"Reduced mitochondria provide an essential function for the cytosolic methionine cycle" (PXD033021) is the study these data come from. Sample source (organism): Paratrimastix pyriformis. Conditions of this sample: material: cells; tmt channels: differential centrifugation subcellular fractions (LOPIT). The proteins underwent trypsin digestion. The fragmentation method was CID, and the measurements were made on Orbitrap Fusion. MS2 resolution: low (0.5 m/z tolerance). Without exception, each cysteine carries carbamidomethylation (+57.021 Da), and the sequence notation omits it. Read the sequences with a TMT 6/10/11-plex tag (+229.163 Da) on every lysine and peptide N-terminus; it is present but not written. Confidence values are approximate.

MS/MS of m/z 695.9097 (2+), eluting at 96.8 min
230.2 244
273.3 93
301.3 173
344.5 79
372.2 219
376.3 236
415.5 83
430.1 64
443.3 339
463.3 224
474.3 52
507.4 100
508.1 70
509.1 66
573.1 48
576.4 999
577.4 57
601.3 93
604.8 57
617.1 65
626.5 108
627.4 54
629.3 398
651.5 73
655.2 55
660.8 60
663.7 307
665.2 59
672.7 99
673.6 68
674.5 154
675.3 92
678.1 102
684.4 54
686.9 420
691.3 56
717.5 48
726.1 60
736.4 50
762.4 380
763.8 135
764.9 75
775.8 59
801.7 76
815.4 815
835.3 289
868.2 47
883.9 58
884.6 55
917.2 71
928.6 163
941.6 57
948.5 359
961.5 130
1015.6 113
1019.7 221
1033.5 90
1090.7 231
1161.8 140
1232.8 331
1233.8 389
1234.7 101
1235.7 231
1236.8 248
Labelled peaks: a1 (273.3), b1 (301.3), b2 (372.2), y1 (376.3), a3 (415.5), b3 (443.3), y2 (463.3), y3 (576.4), y3 isotope (577.4), b4 (629.3), y4-NH3 (674.5), precursor-H2O^2+ (686.9), y4 (691.3), y5 (762.4), b6 (815.4), b7 (928.6), y6 (948.5), b8 (1015.6), y7 (1019.7), y8 (1090.7)
Best match: AAAWADLSK (0.99)
Mods: only the fixed ones; Monoisotopic mass: 1389.8022 Da; Share of listed intensity explained: 54%; Cleavages seen: 8 of 8; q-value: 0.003; Protein match: S1/P1 Nuclease (PAPYR_6817, A0ABQ8UEG6); Protein positions: 61-69; Observed mass: 1389.805 Da; Order not fixed by the main ion series: none